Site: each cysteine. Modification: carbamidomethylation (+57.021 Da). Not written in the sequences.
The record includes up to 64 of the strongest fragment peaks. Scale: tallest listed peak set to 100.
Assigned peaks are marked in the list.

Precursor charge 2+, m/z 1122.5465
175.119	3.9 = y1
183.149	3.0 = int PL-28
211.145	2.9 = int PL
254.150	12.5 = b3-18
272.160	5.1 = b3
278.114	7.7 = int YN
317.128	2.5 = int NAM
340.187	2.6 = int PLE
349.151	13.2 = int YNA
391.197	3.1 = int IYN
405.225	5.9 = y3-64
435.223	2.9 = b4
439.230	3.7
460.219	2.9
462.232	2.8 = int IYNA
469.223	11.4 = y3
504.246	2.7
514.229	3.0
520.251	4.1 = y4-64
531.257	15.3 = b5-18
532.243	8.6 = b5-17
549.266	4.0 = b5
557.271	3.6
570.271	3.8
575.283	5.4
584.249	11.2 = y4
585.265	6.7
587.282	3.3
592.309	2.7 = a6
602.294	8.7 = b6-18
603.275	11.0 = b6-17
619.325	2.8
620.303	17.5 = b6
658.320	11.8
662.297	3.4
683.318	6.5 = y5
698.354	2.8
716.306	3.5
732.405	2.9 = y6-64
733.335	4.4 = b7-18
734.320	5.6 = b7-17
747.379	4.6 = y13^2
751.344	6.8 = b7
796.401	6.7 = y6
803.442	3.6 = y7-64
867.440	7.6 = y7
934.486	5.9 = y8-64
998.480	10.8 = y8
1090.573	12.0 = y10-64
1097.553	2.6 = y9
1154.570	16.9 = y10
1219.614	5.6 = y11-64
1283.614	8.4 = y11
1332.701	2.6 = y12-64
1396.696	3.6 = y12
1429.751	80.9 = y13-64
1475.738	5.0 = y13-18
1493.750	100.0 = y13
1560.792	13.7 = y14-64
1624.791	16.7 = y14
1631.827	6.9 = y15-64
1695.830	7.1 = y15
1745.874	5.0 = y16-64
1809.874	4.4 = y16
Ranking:
1. ASIYNAMPLEGVMALVDFM(+15.99)R 99%
Molecular formula: C99H158N24O29S3; Monoisotopic mass: 2243.0789 Da; Error: -0.2 ppm; Bonds covered: 16 of 19; From protein: Phosphoserine aminotransferase (serC, Q0KDI3); Protein positions: 372-391

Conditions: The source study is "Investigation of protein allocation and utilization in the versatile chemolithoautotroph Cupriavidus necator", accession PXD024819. Sample from Cupriavidus necator H16. Enzymatic digestion was performed using trypsin. Acquired on Q Exactive HF with HCD.